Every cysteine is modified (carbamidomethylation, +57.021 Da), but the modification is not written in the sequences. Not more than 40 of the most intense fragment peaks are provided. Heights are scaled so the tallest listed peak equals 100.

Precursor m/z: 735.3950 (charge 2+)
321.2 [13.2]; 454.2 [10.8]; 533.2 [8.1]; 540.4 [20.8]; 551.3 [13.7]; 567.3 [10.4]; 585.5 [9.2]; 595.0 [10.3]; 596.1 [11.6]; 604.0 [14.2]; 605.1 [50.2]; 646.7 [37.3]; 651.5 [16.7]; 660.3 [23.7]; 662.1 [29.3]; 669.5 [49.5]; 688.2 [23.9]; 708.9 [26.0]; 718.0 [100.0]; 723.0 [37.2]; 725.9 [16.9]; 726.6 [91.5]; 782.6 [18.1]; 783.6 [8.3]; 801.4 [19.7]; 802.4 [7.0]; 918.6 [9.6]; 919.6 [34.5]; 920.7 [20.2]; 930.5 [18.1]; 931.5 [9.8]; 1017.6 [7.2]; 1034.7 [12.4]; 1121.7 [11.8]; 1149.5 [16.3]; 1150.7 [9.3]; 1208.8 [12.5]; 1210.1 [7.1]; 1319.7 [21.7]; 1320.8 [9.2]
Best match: FNSSDHIESK[Label:2H(4)]GIK[Label:2H(4)]
Assignment confidence: secure, 99%
Theoretical neutral mass: 1468.7762 Da; Explained intensity: 67%; Cleavages seen: 11 of 12; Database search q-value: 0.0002; Observed mass: 1468.775 Da; Order taken from the database: S9-K10
Assigned peaks: 726.6 -> prec-H2O++ | 605.1 -> y11++ | 669.5 -> y6 | 919.6 -> y8 | 662.1 -> y12++ | 688.2 -> b6 | 660.3 -> a6 or b12++ | 1319.7 -> b12 | 540.4 -> y5 | 920.7 -> y8 isotope | 801.4 -> b7 | 782.6 -> y7 | 930.5 -> b8 | 651.5 -> y6-H2O or b12-H2O++ | 1149.5 -> b10 | 604.0 -> b11++ | 551.3 -> b5 | 321.2 -> a3 | 1208.8 -> y11 | 1034.7 -> y9 | 1121.7 -> y10 | 931.5 -> b8 isotope | 1150.7 -> b10 isotope | 1320.8 -> b12 isotope | 783.6 -> y7 isotope | 533.2 -> b5-H2O | 1017.6 -> y9-NH3 | 802.4 -> b7 isotope

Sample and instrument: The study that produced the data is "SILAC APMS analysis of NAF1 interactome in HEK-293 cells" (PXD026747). The specimen is from Homo sapiens. Affinity purification of GFP-tagged H/ACA RNP proteins (NAF1, NHP2, GAR1) from inducible HEK293 cells with SILAC labelling against control cells without the tagged protein. The aim is to map the interactome and the assembly intermediates of box H/ACA RNPs. Experimental condition: strain: Flp-In T-REx 293; material: cells; time: 3 h induction. Enzyme: trypsin. Note that the instrument was LTQ Orbitrap Elite. Fragment tolerance: 0.5 m/z.